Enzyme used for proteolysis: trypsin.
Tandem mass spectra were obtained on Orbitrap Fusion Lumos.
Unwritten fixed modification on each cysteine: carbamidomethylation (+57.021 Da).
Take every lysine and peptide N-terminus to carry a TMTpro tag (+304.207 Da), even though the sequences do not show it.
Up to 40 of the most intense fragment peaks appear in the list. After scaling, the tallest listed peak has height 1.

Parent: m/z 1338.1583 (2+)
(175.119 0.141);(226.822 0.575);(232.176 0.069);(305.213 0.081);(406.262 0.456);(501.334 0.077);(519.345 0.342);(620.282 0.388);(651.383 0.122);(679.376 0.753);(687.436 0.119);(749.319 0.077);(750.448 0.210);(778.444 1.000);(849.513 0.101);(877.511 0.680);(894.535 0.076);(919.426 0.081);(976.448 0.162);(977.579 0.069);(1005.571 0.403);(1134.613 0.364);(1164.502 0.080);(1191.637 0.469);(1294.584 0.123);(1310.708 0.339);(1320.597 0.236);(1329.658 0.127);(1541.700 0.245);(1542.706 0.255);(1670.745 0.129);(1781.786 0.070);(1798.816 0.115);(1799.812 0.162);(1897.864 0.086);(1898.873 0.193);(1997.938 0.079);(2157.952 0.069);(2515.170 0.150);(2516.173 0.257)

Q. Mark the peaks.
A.
mz,ion
175.119,y1 +R
620.282,y6
749.319,y7 +E
919.426,y9 +GL
976.448,y10 +G
1541.700,y15
1670.745,y16 +E
1798.816,y17 +Q
1897.864,y18 +V
406.262,b1 +T
519.345,b2 +L
679.376,b3 +C
778.444,b4 +V
877.511,b5 +V
1005.571,b6 +Q
1134.613,b7 +E
1191.637,b8 +G
1320.597,y13-17
1781.786,y17-17
501.334,b2-18
651.383,a3
750.448,a4
849.513,a5
977.579,a6
305.213,intact tag
1542.706,y15 iso1
1799.812,y17 iso1
1898.873,y18 iso1

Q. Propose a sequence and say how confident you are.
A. TLCVVQEGFPTYGGLEGGAMER (prob. 99%)

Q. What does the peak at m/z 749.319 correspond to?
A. Peak m/z 749.319 -> y7: the last 7 residues (EGGAMER), charge 1+.

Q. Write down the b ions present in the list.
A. b1, b2, b3, b4, b5, b6, b7 and b8.